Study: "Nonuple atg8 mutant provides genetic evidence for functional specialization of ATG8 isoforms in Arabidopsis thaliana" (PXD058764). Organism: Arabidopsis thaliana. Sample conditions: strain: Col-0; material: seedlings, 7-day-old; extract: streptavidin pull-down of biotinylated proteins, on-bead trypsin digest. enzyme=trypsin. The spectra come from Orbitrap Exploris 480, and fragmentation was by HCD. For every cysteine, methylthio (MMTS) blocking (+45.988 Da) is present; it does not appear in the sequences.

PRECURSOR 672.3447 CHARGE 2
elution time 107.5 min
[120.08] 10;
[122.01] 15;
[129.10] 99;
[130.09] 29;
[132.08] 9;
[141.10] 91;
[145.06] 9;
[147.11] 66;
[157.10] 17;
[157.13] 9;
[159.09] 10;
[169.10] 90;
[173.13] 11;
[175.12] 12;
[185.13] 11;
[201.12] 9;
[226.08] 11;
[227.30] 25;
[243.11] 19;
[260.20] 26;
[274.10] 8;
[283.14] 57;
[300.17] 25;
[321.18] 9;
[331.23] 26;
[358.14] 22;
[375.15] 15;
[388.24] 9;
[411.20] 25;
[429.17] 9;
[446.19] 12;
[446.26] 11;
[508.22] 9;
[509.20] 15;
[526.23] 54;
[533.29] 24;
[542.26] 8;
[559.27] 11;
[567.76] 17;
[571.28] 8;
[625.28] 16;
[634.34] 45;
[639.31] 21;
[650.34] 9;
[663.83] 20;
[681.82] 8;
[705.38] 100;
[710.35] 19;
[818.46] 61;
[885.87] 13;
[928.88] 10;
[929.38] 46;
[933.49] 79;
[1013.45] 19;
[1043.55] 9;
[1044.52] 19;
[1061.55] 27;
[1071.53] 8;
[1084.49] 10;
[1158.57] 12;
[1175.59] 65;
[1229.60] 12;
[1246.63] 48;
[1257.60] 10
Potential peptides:
#1 PANQDLATSDAIK (about even, 50%)
#2 PANQDIATSDAIK (about even, 50%)
These differ only by I and L, which have the same mass.
Fragment matches for the leading candidate:
129.10,y1-18
130.09,y1-17
141.10,a2
147.11,y1
157.13,int LA-28
169.10,b2
185.13,int LA
243.11,int NQ
260.20,y2
274.10,int SDA
283.14,b3
331.23,y3
358.14,int NQD
375.15,int ATSD
411.20,b4
429.17,int ANQD
446.26,y4
508.22,b5-18
509.20,b5-17
526.23,b5
533.29,y5
634.34,y6
639.31,b6
663.83,precursor-17^2+
705.38,y7
710.35,b7
818.46,y8
933.49,y9
1013.45,b10
1043.55,y10-18
1044.52,y10-17
1061.55,y10
1084.49,b11
1158.57,y11-17
1175.59,y11
1229.60,y12-17
1246.63,y12